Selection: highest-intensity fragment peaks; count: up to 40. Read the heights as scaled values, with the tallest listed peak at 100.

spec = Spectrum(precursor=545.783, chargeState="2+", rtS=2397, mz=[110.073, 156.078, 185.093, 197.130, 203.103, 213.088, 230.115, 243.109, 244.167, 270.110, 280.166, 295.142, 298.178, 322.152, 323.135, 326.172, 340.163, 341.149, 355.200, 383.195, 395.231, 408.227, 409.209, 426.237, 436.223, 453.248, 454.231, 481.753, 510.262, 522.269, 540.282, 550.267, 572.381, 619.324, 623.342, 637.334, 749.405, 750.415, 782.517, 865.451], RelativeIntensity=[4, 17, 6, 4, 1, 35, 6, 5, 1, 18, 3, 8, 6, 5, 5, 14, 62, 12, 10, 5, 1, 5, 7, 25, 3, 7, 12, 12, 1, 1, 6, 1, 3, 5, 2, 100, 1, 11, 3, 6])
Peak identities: 156.078: y1 +H, 243.109: y2 +S, 340.163: y3 +P, 453.248: y4 +L, 540.282: y5 +S, 637.334: y6 +P, 750.415: y7 +L, 865.451: y8 +D, 481.753: y9(2+) +P, 510.262: y10(2+) +G, 341.149: b4, 454.231: b5 +L, 322.152: y3-H2O, 522.269: y5-H2O, 619.324: y6-H2O, 323.135: b4-H2O, 436.223: b5-H2O, 426.237: a5, 185.093: PS internal, 213.088: PD internal, 270.110: GPD internal, 280.166: LPS-H2O internal, 298.178: LPS internal, 326.172: PDL internal, 383.195: GPDL internal, 395.231: PSLP internal, 623.342: PDLPSL internal, 110.073: H immonium
Sequences that fit:
#1 AGPDLPSLPSH, 99%
PTMs: none
Molecular formula: C48H75N13O16
Calculated monoisotopic mass: 1089.5455 Da
Explained intensity: 89%
Bond coverage: 10 of 10
Protein match: Cdc42 effector protein 4 (CDC42EP4, Q9H3Q1)
Position in protein: 269-279
Precursor neutral mass: 1089.551 Da
Residues whose order the peaks leave open: none

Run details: Sample source (organism): Homo sapiens. Which fragmentation method? HCD.